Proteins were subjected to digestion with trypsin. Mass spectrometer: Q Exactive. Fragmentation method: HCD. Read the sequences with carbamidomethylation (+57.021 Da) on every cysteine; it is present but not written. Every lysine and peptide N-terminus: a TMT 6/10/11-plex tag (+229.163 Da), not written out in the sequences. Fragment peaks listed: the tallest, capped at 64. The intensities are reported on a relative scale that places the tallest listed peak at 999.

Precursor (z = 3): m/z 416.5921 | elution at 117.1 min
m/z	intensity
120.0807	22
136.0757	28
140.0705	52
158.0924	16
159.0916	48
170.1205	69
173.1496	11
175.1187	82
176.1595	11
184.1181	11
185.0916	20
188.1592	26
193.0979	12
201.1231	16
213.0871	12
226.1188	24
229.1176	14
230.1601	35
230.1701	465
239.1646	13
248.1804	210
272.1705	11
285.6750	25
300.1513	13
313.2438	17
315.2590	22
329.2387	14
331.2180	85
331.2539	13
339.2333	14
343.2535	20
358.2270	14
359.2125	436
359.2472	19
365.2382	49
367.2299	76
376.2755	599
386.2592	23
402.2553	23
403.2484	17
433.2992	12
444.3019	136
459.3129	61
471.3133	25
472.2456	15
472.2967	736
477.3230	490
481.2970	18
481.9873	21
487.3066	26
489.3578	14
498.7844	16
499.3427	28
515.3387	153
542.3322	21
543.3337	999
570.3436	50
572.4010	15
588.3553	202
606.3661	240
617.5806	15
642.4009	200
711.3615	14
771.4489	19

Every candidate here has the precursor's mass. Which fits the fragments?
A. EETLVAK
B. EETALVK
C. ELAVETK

C

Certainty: 99%
Fragment assignments: int VE-28 at 201.12, int VE at 229.12, y2-18(2+) at 230.16, intact tag at 230.17, y2(2+) at 239.16, a1 at 331.22, b1 at 359.21, y1-17 at 359.25, y1 at 376.28, a2 at 444.30, y2-18 at 459.31, b2 at 472.30, y2 at 477.32, a3 at 515.34, b3 at 543.33, y3-18 at 588.36, y3 at 606.37, b4 at 642.40, b5 at 771.45